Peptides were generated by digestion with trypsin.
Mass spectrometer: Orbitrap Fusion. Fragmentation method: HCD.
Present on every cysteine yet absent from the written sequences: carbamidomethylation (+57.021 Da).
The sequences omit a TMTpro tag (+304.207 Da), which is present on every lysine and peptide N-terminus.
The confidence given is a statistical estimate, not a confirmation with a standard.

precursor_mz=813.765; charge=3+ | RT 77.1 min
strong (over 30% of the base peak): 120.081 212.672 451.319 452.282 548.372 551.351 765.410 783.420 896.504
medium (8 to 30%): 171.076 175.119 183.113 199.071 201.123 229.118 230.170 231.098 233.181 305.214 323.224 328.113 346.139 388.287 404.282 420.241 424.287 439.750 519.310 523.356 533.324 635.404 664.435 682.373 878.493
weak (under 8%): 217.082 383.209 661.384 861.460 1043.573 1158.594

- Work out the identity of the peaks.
  - imm F, 120.081
- int DT-H2O, 199.071
- int EV-CO, 201.123
- int DT, 217.082
- int EV, 229.118
- int TE, 231.098
- intact tag, 305.214
- b1, 420.241
- y1, 451.319
- b2, 519.310
- y2, 548.372
- y3, 635.404
- b3, 682.373
- b4-H2O, 765.410
- b4, 783.420
- b5-H2O, 878.493
- b5, 896.504
- b6, 1043.573
- b7, 1158.594

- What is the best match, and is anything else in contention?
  {"DVYTIFDTEVESTSPK": 0.99}

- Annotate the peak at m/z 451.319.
  m/z 451.319, ion y1, the last residue (K), charge 1+.